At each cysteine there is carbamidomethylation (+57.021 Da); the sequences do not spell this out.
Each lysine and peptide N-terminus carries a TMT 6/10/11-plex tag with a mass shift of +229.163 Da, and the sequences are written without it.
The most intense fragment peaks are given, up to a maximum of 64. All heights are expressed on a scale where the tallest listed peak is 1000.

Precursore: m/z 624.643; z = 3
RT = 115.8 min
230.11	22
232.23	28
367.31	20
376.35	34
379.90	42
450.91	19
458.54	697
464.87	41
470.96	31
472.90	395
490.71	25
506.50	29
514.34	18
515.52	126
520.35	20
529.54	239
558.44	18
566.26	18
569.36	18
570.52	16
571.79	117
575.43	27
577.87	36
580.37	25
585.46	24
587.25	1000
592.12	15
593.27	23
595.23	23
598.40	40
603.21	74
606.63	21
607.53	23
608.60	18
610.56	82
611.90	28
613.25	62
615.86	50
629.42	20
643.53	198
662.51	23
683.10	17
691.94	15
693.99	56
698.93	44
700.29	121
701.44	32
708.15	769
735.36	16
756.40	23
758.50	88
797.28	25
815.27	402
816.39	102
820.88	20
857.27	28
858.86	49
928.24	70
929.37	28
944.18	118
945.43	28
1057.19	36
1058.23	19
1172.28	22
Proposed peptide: HFEDWIDLEPEGR
Assignment confidence: almost certain, 99%
Modified residues: only the fixed ones
Calculated monoisotopic mass: 1870.9053 Da
Intensity explained: 72%
Taxon: Homo sapiens
Order not shown by the fragments: F2-D4, G12-R13
Peak annotations: {"y5+": 587.25, "b9++": 708.15, "y4+": 458.54, "y7+": 815.27, "b5++": 472.90, "b6++": 529.54, "b8++": 643.53, "y6+": 700.29, "b5+": 944.18, "y7+ isotope": 816.39, "b4+": 758.50, "y8++": 464.87, "y6+ isotope": 701.44, "y2+": 232.23, "b10++": 756.40, "b1+": 367.31}

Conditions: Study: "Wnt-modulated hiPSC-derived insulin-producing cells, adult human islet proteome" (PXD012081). Origin (species): Homo sapiens. Proteolysis: trypsin. Spectra from Orbitrap Fusion, fragmentation method CID. Expect fragment mass errors of up to 0.5 m/z.